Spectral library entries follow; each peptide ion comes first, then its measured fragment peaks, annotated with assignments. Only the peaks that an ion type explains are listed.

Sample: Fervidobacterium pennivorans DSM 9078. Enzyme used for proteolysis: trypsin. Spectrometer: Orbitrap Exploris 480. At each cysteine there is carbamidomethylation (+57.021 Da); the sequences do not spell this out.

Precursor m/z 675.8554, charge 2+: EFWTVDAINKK
120.081 0.18 = immonium F
129.102 0.26 = y1-H2O
130.086 0.05 = y1-NH3
147.113 0.07 = y1
159.092 1.00 = immonium W
173.128 0.06 = int(TV-CO)
183.112 0.07 = int(TV-H2O)
201.123 0.95 = int(TV)
243.144 0.13 = int(NK)
249.123 0.45 = a2
259.108 0.07 = b2-H2O
275.208 0.06 = y2
277.118 0.15 = b2
288.134 0.05 = int(WT)
372.222 0.04 = y3-NH3
387.186 0.06 = int(TVDA)
389.250 0.14 = y3
445.187 0.07 = b3-H2O
502.335 0.07 = y4
537.801 0.10 = y9 2+
546.234 0.07 = b4-H2O
573.370 0.14 = y5
666.849 0.06 = p-H2O 2+
688.399 0.32 = y6
787.465 0.29 = y7
871.495 0.06 = y8-NH3
888.513 0.51 = y8
1074.590 0.25 = y9
Conf.: 0.99

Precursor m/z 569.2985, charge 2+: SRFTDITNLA
120.081 0.64 = immonium F
197.128 0.04 = int(IT-H2O)
198.086 0.06 = int(TN-H2O)
200.139 0.15 = int(NL-CO)
203.139 0.17 = y2
215.139 0.04 = int(IT)
216.098 0.12 = int(TN)
227.111 0.04 = b2-NH3
228.134 0.07 = int(NL)
244.138 0.04 = b2
300.155 0.03 = y3-NH3
402.206 0.06 = b7-H2O 2+
411.213 0.05 = b7 2+
459.229 0.03 = b8-H2O 2+
524.771 0.04 = b9 2+
607.282 0.67 = b5
720.366 0.32 = b6
793.417 0.05 = a7
803.402 0.28 = b7-H2O
821.413 0.20 = b7
907.464 0.15 = a8
917.453 0.04 = b8-H2O
918.434 0.05 = b8-NH3
935.457 1.00 = b8
Conf.: 0.99

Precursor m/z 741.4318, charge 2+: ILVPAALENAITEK
129.102 0.17 = y1-H2O
130.086 0.04 = y1-NH3
141.102 0.15 = int(PA-CO)
147.113 0.11 = y1
169.097 0.22 = int(PA)
169.134 0.04 = int(VP-CO)
197.128 0.05 = int(VP)
199.180 0.49 = a2
227.175 1.00 = b2
240.134 0.18 = int(PAA)
326.242 0.06 = b3
353.218 0.08 = int(PAAL)
377.203 0.10 = y3
482.264 0.05 = int(PAALE)
490.287 0.05 = y4
578.814 0.38 = y11 2+
628.350 0.04 = y12 2+
675.367 0.09 = y6
804.409 0.17 = y7
917.495 0.17 = y8
988.531 0.26 = y9
1059.568 0.21 = y10
1156.620 0.66 = y11
1255.687 0.06 = y12
Conf.: 0.99

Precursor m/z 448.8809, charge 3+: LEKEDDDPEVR
158.092 0.12 = y1-NH3
175.120 0.24 = y1
215.138 0.24 = a2
243.134 0.10 = b2
250.645 0.65 = y4 2+
274.187 0.56 = y2
403.231 0.27 = y3
500.281 1.00 = b4
615.302 0.11 = b5
845.363 0.20 = b7
974.396 0.12 = y8
Conf.: 0.99